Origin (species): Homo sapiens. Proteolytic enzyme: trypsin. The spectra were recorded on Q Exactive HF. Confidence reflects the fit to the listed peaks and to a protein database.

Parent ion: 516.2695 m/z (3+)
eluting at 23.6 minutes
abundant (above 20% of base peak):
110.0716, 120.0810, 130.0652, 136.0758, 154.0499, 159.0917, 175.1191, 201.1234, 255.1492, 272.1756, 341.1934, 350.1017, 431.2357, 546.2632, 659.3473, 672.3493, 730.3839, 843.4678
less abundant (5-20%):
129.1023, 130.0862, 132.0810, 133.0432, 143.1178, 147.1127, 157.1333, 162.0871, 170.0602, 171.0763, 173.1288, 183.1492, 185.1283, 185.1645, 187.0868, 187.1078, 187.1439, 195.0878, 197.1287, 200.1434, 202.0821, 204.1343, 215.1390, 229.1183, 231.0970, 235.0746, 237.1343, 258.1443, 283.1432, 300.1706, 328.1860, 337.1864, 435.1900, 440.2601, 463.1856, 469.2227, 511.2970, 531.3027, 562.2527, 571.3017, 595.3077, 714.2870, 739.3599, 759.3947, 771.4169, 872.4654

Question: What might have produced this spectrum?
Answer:
- SM(ox)DIVLTVTMVHGK [confident, 99%]

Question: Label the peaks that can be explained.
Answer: 147.1127 y1; 204.1343 y2; 341.1934 y3; 440.2601 y4; 571.3017 y5; 672.3493 y6; 771.4169 y7; 872.4654 y8; 730.3839 y13++; 235.0746 b2; 350.1017 b3; 463.1856 b4; 562.2527 b5; 129.1023 y1-H2O; 130.0862 y1-NH3; 187.1078 y2-NH3; 171.0763 b2-CH4SO; 435.1900 a4; 328.1860 int DIV; 469.2227 int TMVH; 110.0716 H immonium